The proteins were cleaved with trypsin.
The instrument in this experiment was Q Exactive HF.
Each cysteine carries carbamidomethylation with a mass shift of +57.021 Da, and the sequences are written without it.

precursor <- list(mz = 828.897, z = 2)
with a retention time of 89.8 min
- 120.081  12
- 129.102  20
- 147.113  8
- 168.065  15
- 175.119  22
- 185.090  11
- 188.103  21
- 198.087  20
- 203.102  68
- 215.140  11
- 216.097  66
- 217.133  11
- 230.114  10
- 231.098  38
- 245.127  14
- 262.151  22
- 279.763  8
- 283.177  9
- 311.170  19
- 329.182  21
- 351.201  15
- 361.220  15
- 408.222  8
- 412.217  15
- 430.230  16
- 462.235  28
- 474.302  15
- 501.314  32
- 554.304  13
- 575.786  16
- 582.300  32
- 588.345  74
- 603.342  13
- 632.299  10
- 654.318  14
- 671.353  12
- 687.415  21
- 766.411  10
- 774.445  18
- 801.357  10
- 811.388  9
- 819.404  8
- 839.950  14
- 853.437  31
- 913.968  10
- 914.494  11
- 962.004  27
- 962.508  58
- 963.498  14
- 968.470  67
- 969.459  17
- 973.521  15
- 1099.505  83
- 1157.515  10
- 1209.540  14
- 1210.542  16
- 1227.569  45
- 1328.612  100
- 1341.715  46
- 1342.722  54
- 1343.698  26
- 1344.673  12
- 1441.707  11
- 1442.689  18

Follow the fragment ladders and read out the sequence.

The precursor ion (m/z 828.897, charge 2+) has a neutral mass of 1655.779 Da.

y series (read from the C-terminus; start 19.018, water plus a proton):
y1 175.119: +156.101 = R
y2 262.151: +87.032 = S
y3 361.220: +99.069 = V
y4 474.302: +113.082 = L/I
y5 603.342: +129.040 = E
y6 766.411: +163.069 = Y
y7 853.437: +87.026 = S
y8 968.470: +115.033 = D
y9 1099.505: +131.035 = M
y10 1227.569: +128.064 = Q
y11 1328.612: +101.043 = T
y12 1441.707: +113.095 = L/I
Spacing between the final y ion and MH+: 215.08 = tentatively N + T, or Q + S, order unknown

The b ladder begins at 1.007 (a proton) and is read from the N-terminus:
b2 216.097: +215.090 = tentatively N + T, or Q + S, order unknown
b3 329.182: +113.085 = L/I
b4 430.230: +101.048 = T

Combined: <215.090>LTQMDSYELVSR. These steps give only the mass of each gap. Each L may be isoleucine.

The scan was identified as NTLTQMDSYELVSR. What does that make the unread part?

215.090 Da is NT, whose residues add up to 215.091.
The whole peptide comes to 1655.782 Da, against 1655.779 measured.

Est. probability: 99%
Interpreted peaks: 175.119 y1, 188.103 a2, 198.087 b2-H2O, 215.140 int(TL), 216.097 b2, 230.114 int(TQ), 245.127 y2-NH3, 262.151 y2, 311.170 b3-H2O, 329.182 b3, 361.220 y3, 412.217 b4-H2O, 430.230 b4, 474.302 y4, 603.342 y5, 766.411 y6, 853.437 y7, 968.470 y8, 1099.505 y9, 1209.540 y10-H2O, 1210.542 y10-NH3, 1227.569 y10, 1328.612 y11, 1441.707 y12